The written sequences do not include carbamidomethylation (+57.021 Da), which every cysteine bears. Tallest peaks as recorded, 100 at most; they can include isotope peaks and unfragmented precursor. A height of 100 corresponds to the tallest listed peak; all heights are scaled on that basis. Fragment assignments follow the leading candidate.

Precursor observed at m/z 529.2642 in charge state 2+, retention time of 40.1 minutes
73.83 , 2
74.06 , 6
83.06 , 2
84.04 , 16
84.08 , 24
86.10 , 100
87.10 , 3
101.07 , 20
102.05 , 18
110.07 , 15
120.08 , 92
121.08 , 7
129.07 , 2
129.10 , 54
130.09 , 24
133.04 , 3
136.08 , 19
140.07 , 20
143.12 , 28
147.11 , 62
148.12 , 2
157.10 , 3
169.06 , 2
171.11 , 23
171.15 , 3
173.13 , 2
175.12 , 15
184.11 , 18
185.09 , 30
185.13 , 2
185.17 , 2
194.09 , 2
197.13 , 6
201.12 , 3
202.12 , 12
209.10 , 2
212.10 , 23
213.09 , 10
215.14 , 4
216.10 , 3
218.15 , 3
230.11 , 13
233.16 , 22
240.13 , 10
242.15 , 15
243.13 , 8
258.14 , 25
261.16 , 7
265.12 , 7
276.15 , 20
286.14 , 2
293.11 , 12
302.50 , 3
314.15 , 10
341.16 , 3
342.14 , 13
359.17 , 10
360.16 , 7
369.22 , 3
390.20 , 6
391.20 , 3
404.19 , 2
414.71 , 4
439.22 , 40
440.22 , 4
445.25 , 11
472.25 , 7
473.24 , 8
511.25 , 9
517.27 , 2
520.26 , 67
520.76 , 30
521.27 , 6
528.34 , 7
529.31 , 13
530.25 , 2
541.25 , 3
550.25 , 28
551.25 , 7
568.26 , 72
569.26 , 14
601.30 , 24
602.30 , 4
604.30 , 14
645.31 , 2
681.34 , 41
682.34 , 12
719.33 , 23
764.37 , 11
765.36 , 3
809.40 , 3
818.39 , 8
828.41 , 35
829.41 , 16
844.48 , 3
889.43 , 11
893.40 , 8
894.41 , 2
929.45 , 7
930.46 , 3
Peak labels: 147.11 is y1+, 276.15 is y2+, 439.22 is y3+, 568.26 is y4+, 681.34 is y5+, 828.41 is y6+, 414.71 is y6++, 230.11 is b2+, 129.10 is y1-H2O+, 130.09 is y1-NH3+, 258.14 is y2-H2O+, 550.25 is y4-H2O+, 212.10 is b2-H2O+, 213.09 is b2-NH3+, 359.17 is b3-H2O+, 360.16 is b3-NH3+, 472.25 is b4-H2O+, 473.24 is b4-NH3+, 601.30 is b5-H2O+, 893.40 is b7-H2O+, 101.07 is a1+, 202.12 is a2+, 520.26 is precursor-H2O++, 215.14 is int IE-CO, 233.16 is int FI-CO, 243.13 is int IE, 261.16 is int FI, 265.12 is int EY-CO, 293.11 is int EY, 390.20 is int FIE, 74.06 is immonium T, 84.04 is immonium E-H2O, 84.08 is immonium K-NH3, 86.10 is immonium L/I, 102.05 is immonium E, 120.08 is immonium F, 136.08 is immonium Y, 87.10 is immonium L/I isotope, 121.08 is immonium F isotope, 148.12 is y1+ isotope, 391.20 is int FIE isotope, 440.22 is y3+ isotope, 520.76 is precursor-H2O++ isotope, 521.27 is precursor-H2O++ 2nd isotope, 551.25 is y4-H2O+ isotope, 569.26 is y4+ isotope, 682.34 is y5+ isotope, 829.41 is y6+ isotope, 894.41 is b7-H2O+ isotope
Candidate: QTFIEYEK, probability 99%
Formula: C49H72N10O16
Precursor mass error: +1.0 ppm
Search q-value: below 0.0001
From protein: Annexin (100113651, A0A7M7GD71)
Taxon: Nasonia vitripennis
Observed mass: 1056.514 Da

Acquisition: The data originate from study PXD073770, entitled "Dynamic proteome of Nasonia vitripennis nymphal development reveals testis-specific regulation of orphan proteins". Organism of origin: Nasonia vitripennis. Protein cleavage by trypsin. What were the spectra measured on? Q Exactive HF.